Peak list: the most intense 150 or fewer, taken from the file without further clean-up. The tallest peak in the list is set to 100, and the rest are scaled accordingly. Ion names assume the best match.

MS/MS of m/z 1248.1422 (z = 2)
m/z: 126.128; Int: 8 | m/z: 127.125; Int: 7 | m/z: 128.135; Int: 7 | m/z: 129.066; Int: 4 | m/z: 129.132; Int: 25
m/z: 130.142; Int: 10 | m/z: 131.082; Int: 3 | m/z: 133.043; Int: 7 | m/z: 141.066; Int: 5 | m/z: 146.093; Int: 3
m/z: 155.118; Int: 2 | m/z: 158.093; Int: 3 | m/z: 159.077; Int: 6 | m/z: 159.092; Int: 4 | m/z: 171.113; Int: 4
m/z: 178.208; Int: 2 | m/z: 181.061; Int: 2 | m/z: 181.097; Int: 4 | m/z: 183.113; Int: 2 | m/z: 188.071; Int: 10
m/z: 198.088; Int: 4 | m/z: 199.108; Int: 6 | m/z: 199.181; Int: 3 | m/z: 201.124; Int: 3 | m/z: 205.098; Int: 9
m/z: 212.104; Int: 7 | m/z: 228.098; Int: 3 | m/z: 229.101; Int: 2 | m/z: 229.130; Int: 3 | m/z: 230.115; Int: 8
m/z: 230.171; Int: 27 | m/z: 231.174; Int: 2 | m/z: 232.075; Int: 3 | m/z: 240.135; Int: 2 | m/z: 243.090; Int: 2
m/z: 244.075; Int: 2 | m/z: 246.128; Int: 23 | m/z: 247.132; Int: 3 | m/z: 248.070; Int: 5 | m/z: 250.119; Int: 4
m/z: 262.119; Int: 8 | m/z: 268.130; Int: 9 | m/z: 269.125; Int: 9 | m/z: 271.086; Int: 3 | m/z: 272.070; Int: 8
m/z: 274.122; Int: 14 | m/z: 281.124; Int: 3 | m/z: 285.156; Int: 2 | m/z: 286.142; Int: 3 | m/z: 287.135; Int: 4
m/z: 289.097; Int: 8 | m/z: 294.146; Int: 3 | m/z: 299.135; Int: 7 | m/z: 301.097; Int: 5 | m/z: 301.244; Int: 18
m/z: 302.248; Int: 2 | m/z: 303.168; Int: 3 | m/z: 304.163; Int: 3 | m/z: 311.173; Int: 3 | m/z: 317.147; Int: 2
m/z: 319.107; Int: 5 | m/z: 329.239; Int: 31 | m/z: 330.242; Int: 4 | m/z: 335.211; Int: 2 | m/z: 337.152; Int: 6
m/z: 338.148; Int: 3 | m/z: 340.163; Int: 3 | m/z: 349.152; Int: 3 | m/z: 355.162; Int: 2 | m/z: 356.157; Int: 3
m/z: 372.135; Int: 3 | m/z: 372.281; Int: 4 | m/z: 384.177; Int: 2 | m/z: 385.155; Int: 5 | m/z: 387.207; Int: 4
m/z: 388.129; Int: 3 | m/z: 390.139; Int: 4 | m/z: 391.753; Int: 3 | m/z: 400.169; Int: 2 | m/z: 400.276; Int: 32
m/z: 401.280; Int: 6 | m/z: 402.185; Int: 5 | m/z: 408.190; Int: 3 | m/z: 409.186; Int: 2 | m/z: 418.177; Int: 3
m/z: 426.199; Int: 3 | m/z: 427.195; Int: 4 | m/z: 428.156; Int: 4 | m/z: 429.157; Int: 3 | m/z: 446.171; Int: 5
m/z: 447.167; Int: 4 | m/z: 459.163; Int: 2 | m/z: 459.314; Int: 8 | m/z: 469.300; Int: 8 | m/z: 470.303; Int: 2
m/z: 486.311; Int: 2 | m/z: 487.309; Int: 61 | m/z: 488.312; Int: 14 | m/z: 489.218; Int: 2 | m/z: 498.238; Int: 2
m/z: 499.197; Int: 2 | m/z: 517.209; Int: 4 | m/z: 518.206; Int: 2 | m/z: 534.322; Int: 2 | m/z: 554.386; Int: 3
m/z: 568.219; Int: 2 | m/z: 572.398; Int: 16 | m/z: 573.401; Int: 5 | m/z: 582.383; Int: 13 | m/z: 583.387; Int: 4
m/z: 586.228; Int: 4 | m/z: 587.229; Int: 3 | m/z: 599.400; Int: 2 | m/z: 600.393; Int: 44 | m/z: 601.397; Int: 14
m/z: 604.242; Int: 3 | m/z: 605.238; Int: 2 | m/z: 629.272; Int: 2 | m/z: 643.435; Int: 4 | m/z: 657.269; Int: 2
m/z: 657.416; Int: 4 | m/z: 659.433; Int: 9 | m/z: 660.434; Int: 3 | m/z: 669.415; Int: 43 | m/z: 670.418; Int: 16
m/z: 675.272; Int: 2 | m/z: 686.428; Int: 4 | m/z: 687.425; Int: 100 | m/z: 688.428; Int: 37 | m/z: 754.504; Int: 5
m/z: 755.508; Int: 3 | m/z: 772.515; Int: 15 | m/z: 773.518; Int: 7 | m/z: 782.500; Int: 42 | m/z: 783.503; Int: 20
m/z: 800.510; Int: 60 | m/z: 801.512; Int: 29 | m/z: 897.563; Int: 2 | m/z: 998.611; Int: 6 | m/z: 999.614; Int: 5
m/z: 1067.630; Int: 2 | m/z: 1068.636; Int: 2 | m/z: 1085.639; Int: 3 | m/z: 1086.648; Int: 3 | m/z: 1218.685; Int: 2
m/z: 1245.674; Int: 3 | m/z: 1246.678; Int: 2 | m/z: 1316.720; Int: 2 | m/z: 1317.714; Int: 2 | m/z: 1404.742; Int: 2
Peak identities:
- b5, 687.425
- b3, 487.309
- b6, 800.510
- b4, 600.393
- b5-18, 669.415
- b6-18, 782.500
- b5 iso1, 688.428
- b2, 400.276
- b1, 329.239
- b6 iso1, 801.512
- tag ion, 230.171
- reporter, 129.132
- int(C(cam)L-28), 246.128
- b6-18 iso1, 783.503
- a1, 301.244
- a4, 572.398
- b5-18 iso1, 670.418
- a6, 772.515
- int(C(cam)L), 274.122
- b4 iso1, 601.397
- b3 iso1, 488.312
- b4-18, 582.383
- reporter, 130.142
- y1, 205.098
- int(GTQ-18), 269.125
- a5, 659.433
- int(PTS-18), 268.130
- b3-18, 469.300
- int(QC(cam)), 289.097
- int(TQ), 230.115
- y2, 262.119
- a3, 459.314
- reporter, 126.128
- C(cam) immonium, 133.043
- reporter, 127.125
- a6 iso1, 773.518
- reporter, 128.135
- int(TQ-18), 212.104
- b8, 998.611
- b2 iso1, 401.280
- int(PT), 199.108
- int(AS), 159.077
- int(SC(cam)A), 319.107
- int(SC(cam)A-18), 301.097
- b8 iso1, 999.614
- a4 iso1, 573.401
- int(PTSC(cam)), 446.171
- int(SC(cam)), 248.070
- int(AS-18), 141.066
- a2, 372.281
- int(PTSC(cam)A), 517.209
- b1 iso1, 330.242
- int(GTQ), 287.135
- int(GTQC(cam)), 447.167
- int(C(cam)LI), 387.207
- int(PT-18), 181.097
- int(PT-28), 171.113
- int(AG), 129.066
- W immonium, 159.092
- b4-18 iso1, 583.387
- int(C(cam)A), 232.075
- int(PTSC(cam)AS), 604.242
- b9, 1085.639
- int(PTS), 286.142
- a5 iso1, 660.434
- int(SI), 201.124
- int(AS-28), 131.082
- b9 iso1, 1086.648
- b10, 1245.674
- y3, 349.152
- int(C(cam)L-28) iso1, 247.132
- b9-18, 1067.630
- a1 iso1, 302.248
- int(SI-18), 183.113
- b10 iso1, 1246.678
- tag ion iso1, 231.174
- b9-18 iso1, 1068.636
- b11, 1316.720
- b11 iso1, 1317.714
- b3-18 iso1, 470.303
- b7, 897.563
- int(SAGT), 317.147
Best match: (tmt)-VASISLPTSC(cam)ASAGTQC(cam)LISGW
ID confidence: 90%
Chemical formula: C104[13C]4H176N27[15N]O35S2 | Theoretical neutral mass: 2494.2399 Da | Precursor mass error: +12.0 ppm | Explained intensity: 83% | Bond coverage: 14 of 21 | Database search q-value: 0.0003 | Protein match: Serine protease 1 (PRSS1, P00760) | Location: 123-144 | Protein's organism: Bos taurus | Precursor neutral mass: 2494.270 Da | Peptide ends: one end was not made by the enzyme | Order not shown by the fragments: S12-I19

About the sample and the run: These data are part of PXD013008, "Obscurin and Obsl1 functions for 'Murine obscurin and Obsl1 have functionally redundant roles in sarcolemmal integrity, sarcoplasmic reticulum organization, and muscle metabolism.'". The sample was obtained from Mus musculus. Sample conditions: run type: fraction series; material: soleus muscle. Enzymatic digestion was performed using trypsin. MS2 spectra: HCD, acquired on LTQ Orbitrap Elite.